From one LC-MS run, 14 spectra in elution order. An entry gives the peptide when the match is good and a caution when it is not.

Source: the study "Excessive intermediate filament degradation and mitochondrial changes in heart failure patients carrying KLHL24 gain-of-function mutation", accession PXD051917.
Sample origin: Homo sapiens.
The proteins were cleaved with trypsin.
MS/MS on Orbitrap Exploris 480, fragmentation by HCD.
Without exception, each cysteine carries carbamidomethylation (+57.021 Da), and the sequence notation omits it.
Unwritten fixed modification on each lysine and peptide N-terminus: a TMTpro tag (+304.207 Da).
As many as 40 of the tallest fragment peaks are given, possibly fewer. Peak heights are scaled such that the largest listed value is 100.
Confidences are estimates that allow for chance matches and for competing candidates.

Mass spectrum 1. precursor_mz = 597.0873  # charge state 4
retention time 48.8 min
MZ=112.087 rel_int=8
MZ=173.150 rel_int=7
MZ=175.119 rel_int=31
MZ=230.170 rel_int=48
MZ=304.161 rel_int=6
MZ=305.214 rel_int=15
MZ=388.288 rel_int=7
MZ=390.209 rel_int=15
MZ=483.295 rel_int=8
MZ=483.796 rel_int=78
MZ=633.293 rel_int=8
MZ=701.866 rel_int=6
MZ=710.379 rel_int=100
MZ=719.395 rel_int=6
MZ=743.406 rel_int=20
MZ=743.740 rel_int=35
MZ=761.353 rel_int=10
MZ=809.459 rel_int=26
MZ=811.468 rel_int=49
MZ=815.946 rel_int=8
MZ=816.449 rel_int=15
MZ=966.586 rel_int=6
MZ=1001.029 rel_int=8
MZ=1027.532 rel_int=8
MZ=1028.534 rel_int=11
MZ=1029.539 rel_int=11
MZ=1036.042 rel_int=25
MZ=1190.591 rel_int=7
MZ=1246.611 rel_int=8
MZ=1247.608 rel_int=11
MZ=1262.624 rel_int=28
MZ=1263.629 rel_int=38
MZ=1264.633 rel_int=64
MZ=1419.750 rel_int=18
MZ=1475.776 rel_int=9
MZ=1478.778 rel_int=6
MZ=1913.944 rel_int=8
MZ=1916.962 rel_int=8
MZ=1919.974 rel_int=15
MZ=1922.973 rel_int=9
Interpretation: KNDPEKQNENTR [0.90]
Modifications: only the fixed ones | Monoisotopic mass: 2384.3230 Da | Organism: Homo sapiens | Neutral mass: 2384.320 Da
Fragment annotation: 112.087 [immonium R-NH3], 175.119 [y1], 305.214 [tag ion], 390.209 [y3], 483.796 [b3++], 633.293 [y5], 701.866 [y9-NH3++], 710.379 [y9++], 761.353 [y6], 966.586 [b3], 1419.750 [y9]

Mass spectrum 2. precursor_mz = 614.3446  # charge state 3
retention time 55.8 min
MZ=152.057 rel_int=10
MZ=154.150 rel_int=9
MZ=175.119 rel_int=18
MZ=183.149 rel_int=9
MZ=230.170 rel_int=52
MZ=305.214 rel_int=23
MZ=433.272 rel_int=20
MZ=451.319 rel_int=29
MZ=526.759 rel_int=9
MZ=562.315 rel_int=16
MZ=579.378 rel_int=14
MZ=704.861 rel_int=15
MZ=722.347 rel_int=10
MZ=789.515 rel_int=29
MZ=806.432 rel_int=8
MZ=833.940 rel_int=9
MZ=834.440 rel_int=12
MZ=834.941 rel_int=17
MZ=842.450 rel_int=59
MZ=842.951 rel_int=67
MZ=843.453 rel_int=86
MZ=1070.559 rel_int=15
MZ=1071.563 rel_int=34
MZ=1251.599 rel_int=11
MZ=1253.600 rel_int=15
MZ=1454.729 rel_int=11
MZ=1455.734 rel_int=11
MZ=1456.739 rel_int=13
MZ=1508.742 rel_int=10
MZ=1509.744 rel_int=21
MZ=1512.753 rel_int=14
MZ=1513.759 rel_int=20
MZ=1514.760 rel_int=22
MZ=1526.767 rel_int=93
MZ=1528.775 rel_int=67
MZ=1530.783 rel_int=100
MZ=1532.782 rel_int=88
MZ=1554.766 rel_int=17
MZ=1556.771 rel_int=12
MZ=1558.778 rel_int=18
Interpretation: QECSSRPLQK [0.90]
Modifications: only the fixed ones | Monoisotopic mass: 1840.0122 Da | Organism: Homo sapiens | Neutral mass: 1840.012 Da
Fragment annotation: 305.214 [tag ion], 433.272 [b1], 451.319 [y1], 526.759 [b6++], 562.315 [b2], 579.378 [y2], 722.347 [b3], 789.515 [y4]

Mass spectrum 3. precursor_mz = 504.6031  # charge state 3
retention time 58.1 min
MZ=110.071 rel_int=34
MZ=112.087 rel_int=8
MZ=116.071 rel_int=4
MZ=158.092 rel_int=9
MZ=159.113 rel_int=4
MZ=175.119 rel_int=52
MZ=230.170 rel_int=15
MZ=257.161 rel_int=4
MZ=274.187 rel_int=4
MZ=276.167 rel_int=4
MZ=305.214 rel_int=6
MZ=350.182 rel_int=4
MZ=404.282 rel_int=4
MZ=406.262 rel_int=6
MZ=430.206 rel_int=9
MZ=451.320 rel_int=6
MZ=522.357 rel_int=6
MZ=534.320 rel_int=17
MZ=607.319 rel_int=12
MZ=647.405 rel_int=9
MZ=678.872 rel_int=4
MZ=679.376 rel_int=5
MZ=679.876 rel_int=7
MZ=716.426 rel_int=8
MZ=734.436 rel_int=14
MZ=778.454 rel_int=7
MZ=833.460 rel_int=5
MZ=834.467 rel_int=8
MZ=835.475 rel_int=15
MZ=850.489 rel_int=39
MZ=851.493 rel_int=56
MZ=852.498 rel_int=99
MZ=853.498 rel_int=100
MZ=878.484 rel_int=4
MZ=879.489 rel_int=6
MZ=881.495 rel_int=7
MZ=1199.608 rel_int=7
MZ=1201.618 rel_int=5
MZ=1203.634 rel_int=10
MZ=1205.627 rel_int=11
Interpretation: MGNHDMAK [0.90]
Modifications: only the fixed ones | Monoisotopic mass: 1510.7881 Da | Organism: Homo sapiens | Neutral mass: 1510.787 Da
Fragment annotation: 110.071 [immonium H], 305.214 [tag ion], 430.206 [b5++], 451.320 [y1], 522.357 [y2], 607.319 [b3]

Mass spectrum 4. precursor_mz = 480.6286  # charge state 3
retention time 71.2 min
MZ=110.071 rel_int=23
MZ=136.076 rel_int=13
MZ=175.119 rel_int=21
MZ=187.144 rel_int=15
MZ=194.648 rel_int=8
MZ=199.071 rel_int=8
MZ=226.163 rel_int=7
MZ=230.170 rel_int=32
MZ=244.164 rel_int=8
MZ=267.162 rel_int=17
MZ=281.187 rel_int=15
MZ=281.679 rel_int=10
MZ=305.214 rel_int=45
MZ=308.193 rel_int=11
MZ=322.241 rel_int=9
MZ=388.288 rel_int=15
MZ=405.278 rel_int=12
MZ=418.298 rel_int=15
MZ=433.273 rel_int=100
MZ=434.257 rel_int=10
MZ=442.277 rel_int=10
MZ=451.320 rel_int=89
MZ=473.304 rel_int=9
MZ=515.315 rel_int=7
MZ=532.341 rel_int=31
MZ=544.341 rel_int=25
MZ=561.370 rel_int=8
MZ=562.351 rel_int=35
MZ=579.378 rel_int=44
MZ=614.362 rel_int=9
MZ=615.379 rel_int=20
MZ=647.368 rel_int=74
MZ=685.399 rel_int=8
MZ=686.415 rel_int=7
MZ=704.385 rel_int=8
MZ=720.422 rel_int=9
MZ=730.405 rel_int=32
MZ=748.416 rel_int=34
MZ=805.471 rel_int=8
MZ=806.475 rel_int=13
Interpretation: QVDTLQK [0.98]
Modifications: only the fixed ones | Monoisotopic mass: 1438.8641 Da | Organism: Homo sapiens | Neutral mass: 1438.864 Da
Fragment annotation: 226.163 [y1++], 281.679 [y2-NH3++], 305.214 [tag ion], 405.278 [a1], 433.273 [b1], 451.320 [y1], 515.315 [b2-NH3], 532.341 [b2], 561.370 [y2-H2O], 562.351 [y2-NH3], 579.378 [y2], 647.368 [b3], 720.422 [a4], 730.405 [b4-H2O], 748.416 [b4]

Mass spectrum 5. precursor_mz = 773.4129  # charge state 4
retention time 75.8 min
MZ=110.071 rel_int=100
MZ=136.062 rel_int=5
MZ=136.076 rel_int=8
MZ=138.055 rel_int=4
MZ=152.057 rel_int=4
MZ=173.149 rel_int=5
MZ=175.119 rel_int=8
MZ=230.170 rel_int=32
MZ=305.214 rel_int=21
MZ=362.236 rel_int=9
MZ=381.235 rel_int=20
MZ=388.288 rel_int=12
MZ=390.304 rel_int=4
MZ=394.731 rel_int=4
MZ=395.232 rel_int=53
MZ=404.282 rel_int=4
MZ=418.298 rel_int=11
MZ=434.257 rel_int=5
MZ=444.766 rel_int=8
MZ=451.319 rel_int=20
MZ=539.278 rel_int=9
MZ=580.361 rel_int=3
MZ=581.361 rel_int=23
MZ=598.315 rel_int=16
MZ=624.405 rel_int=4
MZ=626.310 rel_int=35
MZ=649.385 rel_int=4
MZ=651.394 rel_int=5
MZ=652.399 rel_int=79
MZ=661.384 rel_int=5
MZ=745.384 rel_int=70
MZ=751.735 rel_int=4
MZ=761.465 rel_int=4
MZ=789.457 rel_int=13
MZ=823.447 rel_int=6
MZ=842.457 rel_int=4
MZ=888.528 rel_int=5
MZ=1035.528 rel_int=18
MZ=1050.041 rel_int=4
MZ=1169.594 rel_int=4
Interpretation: LYAHVYGNGQSEKPDENEK [0.99]
Modifications: only the fixed ones | Monoisotopic mass: 3089.6240 Da | Organism: Homo sapiens | Neutral mass: 3089.622 Da
Fragment annotation: 110.071 [immonium H], 136.076 [immonium Y], 305.214 [tag ion], 390.304 [a1], 395.232 [b4++], 418.298 [b1], 444.766 [b5++], 451.319 [y1], 580.361 [y2], 581.361 [b2], 624.405 [a3], 649.385 [int(SEK)], 652.399 [b3], 761.465 [a4], 789.457 [b4], 823.447 [y4], 842.457 [y9++], 888.528 [b5], 1035.528 [y6]

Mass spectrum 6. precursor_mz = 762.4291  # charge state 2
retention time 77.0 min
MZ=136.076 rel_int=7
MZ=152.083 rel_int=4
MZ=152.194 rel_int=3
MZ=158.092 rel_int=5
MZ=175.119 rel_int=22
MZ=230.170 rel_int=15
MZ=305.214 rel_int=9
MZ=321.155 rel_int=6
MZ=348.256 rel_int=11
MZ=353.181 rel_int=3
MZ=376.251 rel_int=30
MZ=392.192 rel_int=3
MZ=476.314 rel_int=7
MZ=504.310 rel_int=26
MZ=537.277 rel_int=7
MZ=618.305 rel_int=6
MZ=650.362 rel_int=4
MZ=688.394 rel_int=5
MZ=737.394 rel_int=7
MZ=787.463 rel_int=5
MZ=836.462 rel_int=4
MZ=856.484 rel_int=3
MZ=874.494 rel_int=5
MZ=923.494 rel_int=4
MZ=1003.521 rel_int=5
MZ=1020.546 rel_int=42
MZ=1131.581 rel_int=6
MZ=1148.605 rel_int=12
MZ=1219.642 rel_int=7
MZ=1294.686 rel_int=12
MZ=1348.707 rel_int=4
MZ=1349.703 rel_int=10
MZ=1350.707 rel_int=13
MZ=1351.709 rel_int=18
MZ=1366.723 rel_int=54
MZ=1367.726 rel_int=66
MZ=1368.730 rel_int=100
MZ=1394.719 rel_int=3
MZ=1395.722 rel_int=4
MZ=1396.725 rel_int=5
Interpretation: AQPSVSLGAAYR [0.99]
Modifications: only the fixed ones | Monoisotopic mass: 1522.8428 Da | Organism: Homo sapiens | Neutral mass: 1522.844 Da
Fragment annotation: 136.076 [immonium Y], 158.092 [y1-NH3], 175.119 [y1], 305.214 [tag ion], 321.155 [y2-NH3], 348.256 [a1], 376.251 [b1], 392.192 [y3-NH3], 476.314 [a2], 504.310 [b2], 537.277 [y5], 650.362 [y6], 688.394 [b4], 737.394 [y7], 787.463 [b5], 836.462 [y8], 856.484 [b6-H2O], 874.494 [b6], 923.494 [y9], 1003.521 [y10-NH3], 1020.546 [y10], 1131.581 [y11-NH3], 1148.605 [y11]

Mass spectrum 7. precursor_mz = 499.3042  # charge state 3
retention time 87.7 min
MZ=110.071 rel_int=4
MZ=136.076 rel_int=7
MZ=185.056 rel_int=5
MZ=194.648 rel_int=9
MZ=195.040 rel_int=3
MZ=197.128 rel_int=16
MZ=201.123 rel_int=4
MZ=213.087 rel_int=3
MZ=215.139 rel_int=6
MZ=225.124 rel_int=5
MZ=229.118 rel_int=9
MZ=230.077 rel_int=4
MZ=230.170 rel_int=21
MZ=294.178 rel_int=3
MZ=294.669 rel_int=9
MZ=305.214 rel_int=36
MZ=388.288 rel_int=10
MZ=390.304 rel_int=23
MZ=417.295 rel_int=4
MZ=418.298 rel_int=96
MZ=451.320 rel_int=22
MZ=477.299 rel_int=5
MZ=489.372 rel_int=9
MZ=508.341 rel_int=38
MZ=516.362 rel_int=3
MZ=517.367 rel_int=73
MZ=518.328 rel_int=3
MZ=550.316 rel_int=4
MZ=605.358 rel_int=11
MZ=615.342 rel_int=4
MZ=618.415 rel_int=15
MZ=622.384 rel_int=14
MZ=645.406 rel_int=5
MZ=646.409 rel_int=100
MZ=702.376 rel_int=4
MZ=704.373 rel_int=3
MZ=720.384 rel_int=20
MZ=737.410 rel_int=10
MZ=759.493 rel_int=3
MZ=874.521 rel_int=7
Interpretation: LVEIDNGK [0.99]
Modifications: only the fixed ones | Monoisotopic mass: 1494.8903 Da | Organism: Homo sapiens | Neutral mass: 1494.891 Da
Fragment annotation: 201.123 [int(VE-CO)], 229.118 [int(VE)], 230.077 [int(DN)], 305.214 [tag ion], 390.304 [a1], 418.298 [b1], 451.320 [y1], 489.372 [a2], 508.341 [y2], 517.367 [b2], 605.358 [y3-NH3], 618.415 [a3], 622.384 [y3], 646.409 [b3], 720.384 [y4-NH3], 737.410 [y4], 759.493 [b4], 874.521 [b5]

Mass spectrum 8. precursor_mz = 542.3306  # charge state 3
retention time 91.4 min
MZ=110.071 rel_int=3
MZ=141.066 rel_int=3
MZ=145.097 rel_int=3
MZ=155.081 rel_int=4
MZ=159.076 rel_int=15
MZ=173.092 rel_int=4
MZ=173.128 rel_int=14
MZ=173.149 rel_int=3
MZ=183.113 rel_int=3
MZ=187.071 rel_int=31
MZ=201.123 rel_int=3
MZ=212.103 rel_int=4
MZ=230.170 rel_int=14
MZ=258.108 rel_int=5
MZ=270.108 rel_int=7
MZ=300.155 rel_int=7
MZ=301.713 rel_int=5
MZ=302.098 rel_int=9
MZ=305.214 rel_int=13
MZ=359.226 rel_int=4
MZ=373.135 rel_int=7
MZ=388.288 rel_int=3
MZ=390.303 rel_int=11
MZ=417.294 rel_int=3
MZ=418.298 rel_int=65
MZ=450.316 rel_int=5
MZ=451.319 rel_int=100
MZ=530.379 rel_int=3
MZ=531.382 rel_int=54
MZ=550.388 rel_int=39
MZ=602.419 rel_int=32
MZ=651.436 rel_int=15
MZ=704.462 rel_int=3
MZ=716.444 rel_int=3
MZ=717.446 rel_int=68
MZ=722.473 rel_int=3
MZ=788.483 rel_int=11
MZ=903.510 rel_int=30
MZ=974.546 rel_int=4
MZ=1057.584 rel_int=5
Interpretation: IIADADATVK [0.99]
Modifications: only the fixed ones | Monoisotopic mass: 1623.9693 Da | Organism: Homo sapiens | Neutral mass: 1623.970 Da
Fragment annotation: 145.097 [int(AT-CO)], 155.081 [int(AT-H2O)], 159.076 [int(AD-CO)], 173.092 [int(AT)], 173.128 [int(TV-CO)], 183.113 [int(TV-H2O)], 187.071 [int(AD)], 201.123 [int(TV)], 258.108 [int(ADA)], 300.155 [int(IAD)], 302.098 [int(DAD)], 305.214 [tag ion], 373.135 [int(ADAD)], 390.303 [a1], 418.298 [b1], 451.319 [y1], 531.382 [b2], 550.388 [y2], 602.419 [b3], 651.436 [y3], 704.462 [y4-H2O], 717.446 [b4], 722.473 [y4], 788.483 [b5], 903.510 [b6], 974.546 [b7], 1057.584 [b8-H2O]

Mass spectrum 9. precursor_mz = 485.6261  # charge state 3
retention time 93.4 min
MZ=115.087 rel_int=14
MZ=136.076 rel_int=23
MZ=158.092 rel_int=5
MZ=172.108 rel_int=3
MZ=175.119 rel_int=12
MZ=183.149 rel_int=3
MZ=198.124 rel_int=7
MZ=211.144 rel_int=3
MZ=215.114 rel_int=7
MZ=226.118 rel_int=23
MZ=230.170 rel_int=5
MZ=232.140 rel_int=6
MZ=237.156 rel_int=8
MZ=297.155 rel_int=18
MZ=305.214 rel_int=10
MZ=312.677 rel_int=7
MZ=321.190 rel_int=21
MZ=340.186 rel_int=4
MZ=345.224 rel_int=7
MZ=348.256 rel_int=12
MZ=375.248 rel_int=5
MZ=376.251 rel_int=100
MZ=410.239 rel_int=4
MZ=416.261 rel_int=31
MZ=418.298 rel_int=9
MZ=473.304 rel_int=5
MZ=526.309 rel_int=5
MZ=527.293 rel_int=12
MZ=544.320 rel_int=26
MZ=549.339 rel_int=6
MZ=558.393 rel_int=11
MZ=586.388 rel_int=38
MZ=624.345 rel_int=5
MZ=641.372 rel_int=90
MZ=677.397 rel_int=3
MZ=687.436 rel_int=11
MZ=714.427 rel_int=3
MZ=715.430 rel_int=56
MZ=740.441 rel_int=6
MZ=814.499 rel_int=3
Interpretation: APLEVPQALGR [0.99]
Modifications: only the fixed ones | Monoisotopic mass: 1453.8578 Da | Organism: Homo sapiens | Neutral mass: 1453.856 Da
Fragment annotation: 158.092 [y1-NH3], 175.119 [y1], 183.149 [int(PL-CO)], 198.124 [int(PQ-CO)], 211.144 [int(PL)], 215.114 [y2-NH3], 226.118 [int(PQ)], 232.140 [y2], 297.155 [int(PQA)], 305.214 [tag ion], 312.677 [y6-NH3++], 321.190 [y6++], 340.186 [int(PLE)], 345.224 [y3], 348.256 [a1], 376.251 [b1], 410.239 [int(PQAL)], 416.261 [y4], 473.304 [b2], 527.293 [y5-NH3], 544.320 [y5], 558.393 [a3], 586.388 [b3], 624.345 [y6-NH3], 641.372 [y6], 687.436 [a4], 715.430 [b4], 740.441 [y7], 814.499 [b5]

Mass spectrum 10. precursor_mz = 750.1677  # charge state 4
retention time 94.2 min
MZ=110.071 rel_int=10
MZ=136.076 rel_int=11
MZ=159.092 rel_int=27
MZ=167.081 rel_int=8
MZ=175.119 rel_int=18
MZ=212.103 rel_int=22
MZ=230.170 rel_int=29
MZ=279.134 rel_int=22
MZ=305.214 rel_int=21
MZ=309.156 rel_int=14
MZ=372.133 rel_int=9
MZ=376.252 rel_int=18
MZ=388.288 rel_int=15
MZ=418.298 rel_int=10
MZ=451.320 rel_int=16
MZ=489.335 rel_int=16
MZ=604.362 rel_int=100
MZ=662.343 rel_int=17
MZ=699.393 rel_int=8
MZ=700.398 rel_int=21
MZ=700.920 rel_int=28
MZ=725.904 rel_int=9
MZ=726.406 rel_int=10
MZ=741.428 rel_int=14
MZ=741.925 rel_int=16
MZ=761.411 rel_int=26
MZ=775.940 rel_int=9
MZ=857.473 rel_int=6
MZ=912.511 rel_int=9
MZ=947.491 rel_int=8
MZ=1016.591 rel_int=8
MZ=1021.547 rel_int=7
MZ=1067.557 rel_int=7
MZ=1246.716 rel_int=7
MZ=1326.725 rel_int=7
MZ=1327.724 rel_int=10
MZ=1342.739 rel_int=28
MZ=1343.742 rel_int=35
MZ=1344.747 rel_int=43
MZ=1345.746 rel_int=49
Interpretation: NNEVWLIQKNEPTKENE [0.90]
Modifications: only the fixed ones | Monoisotopic mass: 2996.6389 Da | Organism: Homo sapiens | Neutral mass: 2996.642 Da
Fragment annotation: 159.092 [immonium W], 305.214 [tag ion], 662.343 [b3], 761.411 [b4], 947.491 [b5], 1021.547 [y6]

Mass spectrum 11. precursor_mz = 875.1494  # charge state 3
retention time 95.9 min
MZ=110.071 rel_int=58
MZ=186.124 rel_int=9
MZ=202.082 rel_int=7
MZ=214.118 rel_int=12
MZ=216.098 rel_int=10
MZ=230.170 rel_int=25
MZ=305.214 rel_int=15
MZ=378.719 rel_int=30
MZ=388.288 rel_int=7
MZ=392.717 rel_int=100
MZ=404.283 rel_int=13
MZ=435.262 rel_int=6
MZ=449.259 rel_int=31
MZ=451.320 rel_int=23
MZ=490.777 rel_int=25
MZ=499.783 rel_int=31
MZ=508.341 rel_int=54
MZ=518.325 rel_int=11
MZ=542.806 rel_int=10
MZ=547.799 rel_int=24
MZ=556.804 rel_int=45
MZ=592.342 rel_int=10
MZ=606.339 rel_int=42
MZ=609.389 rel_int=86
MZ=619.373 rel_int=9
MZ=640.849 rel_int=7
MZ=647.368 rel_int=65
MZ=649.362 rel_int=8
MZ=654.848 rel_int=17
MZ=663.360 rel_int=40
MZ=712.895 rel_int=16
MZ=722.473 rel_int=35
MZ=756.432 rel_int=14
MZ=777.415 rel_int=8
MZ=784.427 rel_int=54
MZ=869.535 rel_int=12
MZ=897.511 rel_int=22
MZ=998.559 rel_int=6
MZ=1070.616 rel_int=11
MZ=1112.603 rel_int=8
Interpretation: VNEHITNVNVESNFITGK [0.99]
Modifications: only the fixed ones | Monoisotopic mass: 2622.4263 Da | Organism: Homo sapiens | Neutral mass: 2622.426 Da
Fragment annotation: 110.071 [immonium H], 186.124 [int(NV-CO)], 202.082 [int(SN)], 214.118 [int(NV)], 216.098 [int(TN)], 305.214 [tag ion], 392.717 [b4++], 404.283 [b1], 449.259 [b5++], 451.320 [y1], 490.777 [b6-H2O++], 499.783 [b6++], 508.341 [y2], 518.325 [b2], 547.799 [b7-H2O++], 556.804 [b7++], 606.339 [b8++], 609.389 [y3], 619.373 [a3], 647.368 [b3], 654.848 [b9-NH3++], 663.360 [b9++], 712.895 [b10++], 722.473 [y4], 756.432 [a4], 777.415 [b11++], 784.427 [b4], 869.535 [y5], 897.511 [b5], 998.559 [b6], 1070.616 [y7], 1112.603 [b7]

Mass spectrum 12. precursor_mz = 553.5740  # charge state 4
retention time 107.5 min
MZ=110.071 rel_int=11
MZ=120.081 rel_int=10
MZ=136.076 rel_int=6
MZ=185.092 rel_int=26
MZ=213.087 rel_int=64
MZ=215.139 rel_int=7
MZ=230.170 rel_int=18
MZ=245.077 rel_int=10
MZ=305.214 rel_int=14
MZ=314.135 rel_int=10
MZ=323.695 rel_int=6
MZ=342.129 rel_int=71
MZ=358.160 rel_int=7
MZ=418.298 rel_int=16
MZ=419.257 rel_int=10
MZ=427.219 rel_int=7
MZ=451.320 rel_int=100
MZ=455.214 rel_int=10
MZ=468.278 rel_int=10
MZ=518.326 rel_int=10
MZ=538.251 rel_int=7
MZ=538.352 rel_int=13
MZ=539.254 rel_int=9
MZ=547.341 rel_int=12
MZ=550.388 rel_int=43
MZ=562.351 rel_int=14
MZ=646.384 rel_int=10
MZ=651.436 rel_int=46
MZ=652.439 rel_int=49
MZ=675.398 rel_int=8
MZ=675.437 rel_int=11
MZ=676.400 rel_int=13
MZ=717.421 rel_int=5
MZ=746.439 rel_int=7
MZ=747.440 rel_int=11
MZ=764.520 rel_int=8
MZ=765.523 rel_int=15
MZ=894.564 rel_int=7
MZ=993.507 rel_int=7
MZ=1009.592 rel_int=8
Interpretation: GSLLIDSSTIDPAVSK [0.90]
Modifications: only the fixed ones | Monoisotopic mass: 2210.2655 Da | Organism: Homo sapiens | Neutral mass: 2210.267 Da
Fragment annotation: 305.214 [tag ion], 451.320 [y1], 538.352 [y2], 562.351 [b3], 675.437 [b4]

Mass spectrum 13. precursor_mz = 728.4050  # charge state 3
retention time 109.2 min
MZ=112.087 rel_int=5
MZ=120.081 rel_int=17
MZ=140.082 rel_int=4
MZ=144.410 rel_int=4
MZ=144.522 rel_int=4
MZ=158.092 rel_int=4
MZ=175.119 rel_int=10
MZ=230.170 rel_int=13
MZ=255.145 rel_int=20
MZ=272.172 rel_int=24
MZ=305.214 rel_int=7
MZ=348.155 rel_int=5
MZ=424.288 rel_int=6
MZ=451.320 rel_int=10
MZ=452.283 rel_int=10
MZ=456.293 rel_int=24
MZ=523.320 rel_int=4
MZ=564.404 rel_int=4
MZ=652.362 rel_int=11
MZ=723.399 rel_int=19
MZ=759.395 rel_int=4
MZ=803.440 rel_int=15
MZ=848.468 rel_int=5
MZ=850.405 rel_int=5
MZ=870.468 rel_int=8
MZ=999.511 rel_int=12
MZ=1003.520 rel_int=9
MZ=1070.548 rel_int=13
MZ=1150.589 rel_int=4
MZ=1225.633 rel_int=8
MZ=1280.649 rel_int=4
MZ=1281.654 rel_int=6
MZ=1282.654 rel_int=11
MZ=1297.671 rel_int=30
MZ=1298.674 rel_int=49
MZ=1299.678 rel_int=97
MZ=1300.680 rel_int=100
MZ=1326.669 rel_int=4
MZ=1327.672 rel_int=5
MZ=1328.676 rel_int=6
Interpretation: AENACVPPFTIEVK [0.60] or other [0.40]
Neutral mass: 2182.193 Da
Fragment annotation: 120.081 [immonium F], 305.214 [tag ion], 451.320 [y1], 850.405 [b5]

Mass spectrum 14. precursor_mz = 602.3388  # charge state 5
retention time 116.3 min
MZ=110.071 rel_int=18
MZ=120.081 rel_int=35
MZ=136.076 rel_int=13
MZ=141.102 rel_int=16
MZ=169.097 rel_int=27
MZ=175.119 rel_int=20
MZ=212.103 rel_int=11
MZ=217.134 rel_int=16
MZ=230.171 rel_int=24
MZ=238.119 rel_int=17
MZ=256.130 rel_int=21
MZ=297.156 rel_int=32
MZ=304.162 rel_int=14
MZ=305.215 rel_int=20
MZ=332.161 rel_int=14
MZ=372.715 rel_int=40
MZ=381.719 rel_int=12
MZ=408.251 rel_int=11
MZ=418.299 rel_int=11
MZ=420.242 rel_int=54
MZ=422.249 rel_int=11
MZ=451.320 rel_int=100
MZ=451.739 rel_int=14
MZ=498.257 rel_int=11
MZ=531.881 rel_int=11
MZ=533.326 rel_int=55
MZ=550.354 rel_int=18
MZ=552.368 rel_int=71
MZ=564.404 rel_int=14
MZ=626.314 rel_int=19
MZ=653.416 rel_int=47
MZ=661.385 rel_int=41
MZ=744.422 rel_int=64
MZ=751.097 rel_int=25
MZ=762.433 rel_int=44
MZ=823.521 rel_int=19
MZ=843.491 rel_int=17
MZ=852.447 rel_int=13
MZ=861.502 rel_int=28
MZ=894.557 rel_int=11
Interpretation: DLQTVPASLEGAPFSPAQAGLTTK [0.90]
Modifications: only the fixed ones | Monoisotopic mass: 3006.6523 Da | Organism: Homo sapiens | Neutral mass: 3006.658 Da
Fragment annotation: 120.081 [immonium F], 141.102 [int(PA-CO)], 169.097 [int(PA)], 238.119 [int(PAS-H2O)], 256.130 [int(PAS)], 297.156 [int(PAQ)], 305.215 [tag ion], 332.161 [int(PFS)], 420.242 [b1], 451.320 [y1], 498.257 [int(PASLE)], 533.326 [b2], 552.368 [y2], 653.416 [y3], 661.385 [b3], 744.422 [b4-H2O], 762.433 [b4], 823.521 [y5], 843.491 [b5-H2O], 861.502 [b5], 894.557 [y6]